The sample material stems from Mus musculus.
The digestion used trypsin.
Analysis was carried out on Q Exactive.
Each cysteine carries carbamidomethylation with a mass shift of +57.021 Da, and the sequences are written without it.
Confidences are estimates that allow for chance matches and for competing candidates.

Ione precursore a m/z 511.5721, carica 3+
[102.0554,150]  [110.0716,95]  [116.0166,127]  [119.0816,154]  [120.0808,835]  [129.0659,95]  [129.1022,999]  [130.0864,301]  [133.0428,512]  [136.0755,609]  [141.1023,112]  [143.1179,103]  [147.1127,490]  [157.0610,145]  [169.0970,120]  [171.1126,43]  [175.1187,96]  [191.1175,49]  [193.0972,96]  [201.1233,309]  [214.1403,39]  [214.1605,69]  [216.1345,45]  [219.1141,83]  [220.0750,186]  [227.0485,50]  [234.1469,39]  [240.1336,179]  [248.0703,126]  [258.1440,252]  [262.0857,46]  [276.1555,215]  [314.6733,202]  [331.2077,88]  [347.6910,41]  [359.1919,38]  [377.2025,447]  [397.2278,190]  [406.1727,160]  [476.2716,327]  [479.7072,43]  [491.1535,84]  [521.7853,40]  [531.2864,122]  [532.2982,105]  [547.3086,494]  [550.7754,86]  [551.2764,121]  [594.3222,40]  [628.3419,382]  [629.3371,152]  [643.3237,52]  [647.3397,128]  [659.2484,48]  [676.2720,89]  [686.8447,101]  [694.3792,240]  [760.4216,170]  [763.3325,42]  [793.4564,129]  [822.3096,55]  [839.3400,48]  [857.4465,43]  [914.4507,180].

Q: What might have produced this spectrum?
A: CSNEKGYFAVTEK, confident

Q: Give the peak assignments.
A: 102.0554 E immonium | 120.0808 F immonium | 129.1022 y1-H2O | 130.0864 y1-NH3 | 133.0428 a1 | 136.0755 Y immonium | 143.1179 internal-AV-CO | 147.1127 y1 | 171.1126 internal-AV | 191.1175 internal-FA-CO | 201.1233 internal-VT | 219.1141 internal-FA | 220.0750 a2 | 248.0703 b2 | 258.1440 y2-H2O | 276.1555 y2 | 347.6910 y6 2+ | 359.1919 y3-H2O | 377.2025 y3 | 476.2716 y4 | 491.1535 b4 | 521.7853 y9 2+ | 547.3086 y5 | 643.3237 y11 2+ | 659.2484 b6-NH3 | 676.2720 b6 | 686.8447 y12 2+ | 694.3792 y6 | 822.3096 b7-NH3 | 839.3400 b7 | 857.4465 y7 | 914.4507 y8

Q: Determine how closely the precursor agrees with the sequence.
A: Compared with the calculated m/z (511.5732), the error amounts to -2.1 ppm.